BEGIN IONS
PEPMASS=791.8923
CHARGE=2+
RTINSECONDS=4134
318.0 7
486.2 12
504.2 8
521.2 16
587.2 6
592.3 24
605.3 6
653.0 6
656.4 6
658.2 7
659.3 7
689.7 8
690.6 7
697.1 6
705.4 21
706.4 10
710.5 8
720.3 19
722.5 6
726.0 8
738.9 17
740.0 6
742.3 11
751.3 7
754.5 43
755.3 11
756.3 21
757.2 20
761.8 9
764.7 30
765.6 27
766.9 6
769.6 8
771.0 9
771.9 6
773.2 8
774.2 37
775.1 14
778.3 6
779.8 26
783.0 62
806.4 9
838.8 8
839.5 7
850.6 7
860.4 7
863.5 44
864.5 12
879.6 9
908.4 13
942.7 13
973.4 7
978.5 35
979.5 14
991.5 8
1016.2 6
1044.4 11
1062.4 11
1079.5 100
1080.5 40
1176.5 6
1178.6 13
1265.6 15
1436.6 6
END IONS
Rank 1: MGESVTDGTLANFLK [99%]
Elemental formula: C68H111N17O24S; Mass error: -0.5 ppm; Bond coverage: 11 of 14; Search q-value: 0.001; Observed mass: 1581.770 Da; Specificity: one end was not made by the enzyme
Matched peaks: 318.0 is b_3; 486.2 is b_5-18; 504.2 is b_5; 521.2 is y_4; 587.2 is b_6-18; 592.3 is y_5; 605.3 is b_6; 705.4 is y_6; 706.4 is y_6+i; 720.3 is b_7; 783.0 is p-18(2+); 806.4 is y_7; 860.4 is b_9-18; 863.5 is y_8; 864.5 is y_8+i; 973.4 is b_10-18; 978.5 is y_9; 979.5 is y_9+i; 991.5 is b_10; 1044.4 is b_11-18; 1062.4 is b_11; 1079.5 is y_10; 1080.5 is y_10+i; 1176.5 is b_12; 1178.6 is y_11; 1265.6 is y_12; 1436.6 is b_14

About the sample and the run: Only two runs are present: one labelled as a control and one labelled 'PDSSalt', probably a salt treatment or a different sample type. Digestion: trypsin. Fragmentation mode: CID. MS2 resolution: low (0.5 m/z tolerance).